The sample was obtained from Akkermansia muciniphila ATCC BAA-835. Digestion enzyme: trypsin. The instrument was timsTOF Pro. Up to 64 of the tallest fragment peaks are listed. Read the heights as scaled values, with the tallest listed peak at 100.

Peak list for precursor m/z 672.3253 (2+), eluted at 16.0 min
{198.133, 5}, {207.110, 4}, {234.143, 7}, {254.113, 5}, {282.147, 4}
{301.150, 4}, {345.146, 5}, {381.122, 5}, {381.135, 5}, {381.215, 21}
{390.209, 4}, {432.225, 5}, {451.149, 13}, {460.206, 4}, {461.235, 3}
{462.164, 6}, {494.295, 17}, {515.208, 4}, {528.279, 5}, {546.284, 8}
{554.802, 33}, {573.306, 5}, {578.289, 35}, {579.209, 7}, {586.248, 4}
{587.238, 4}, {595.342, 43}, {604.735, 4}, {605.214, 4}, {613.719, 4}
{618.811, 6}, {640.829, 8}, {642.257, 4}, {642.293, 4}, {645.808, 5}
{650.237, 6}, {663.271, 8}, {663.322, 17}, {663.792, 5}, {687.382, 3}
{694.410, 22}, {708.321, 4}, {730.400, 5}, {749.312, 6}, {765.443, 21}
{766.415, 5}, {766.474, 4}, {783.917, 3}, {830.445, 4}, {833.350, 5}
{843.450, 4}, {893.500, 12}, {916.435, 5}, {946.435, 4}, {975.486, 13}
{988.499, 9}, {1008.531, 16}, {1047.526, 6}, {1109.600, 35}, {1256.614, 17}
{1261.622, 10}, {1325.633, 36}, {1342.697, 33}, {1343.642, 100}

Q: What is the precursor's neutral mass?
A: 1342.636 Da; that is (m/z − 1.00728) times 2.

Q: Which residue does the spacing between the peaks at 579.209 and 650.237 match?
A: The gap equals 71.028 and corresponds to alanine (A), which has a residue mass of 71.037.

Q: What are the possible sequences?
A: STM[Oxidation]DQAVTLFSK (0.99)

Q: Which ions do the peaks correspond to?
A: 234.143 = y(2), 381.215 = y(3), 451.149 = b(4), 462.164 = internal M[Oxidation]DQA, 494.295 = y(4), 515.208 = b(5)-CH4SO, 546.284 = y(10)-CH4SO++, 578.289 = y(10)++, 579.209 = b(5), 586.248 = b(6)-CH4SO, 595.342 = y(5), 650.237 = b(6), 663.322 = precursor-H2O++, 694.410 = y(6), 749.312 = b(7), 765.443 = y(7), 833.350 = b(8)-NH3, 893.500 = y(8), 946.435 = b(9)-NH3, 1008.531 = y(9), 1256.614 = y(11), 1343.642 = precursor

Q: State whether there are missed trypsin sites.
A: The peptide contains none.

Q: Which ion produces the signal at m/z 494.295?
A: The peak at m/z 494.295 belongs to y(4), i.e. the last 4 residues (LFSK), charge 1+.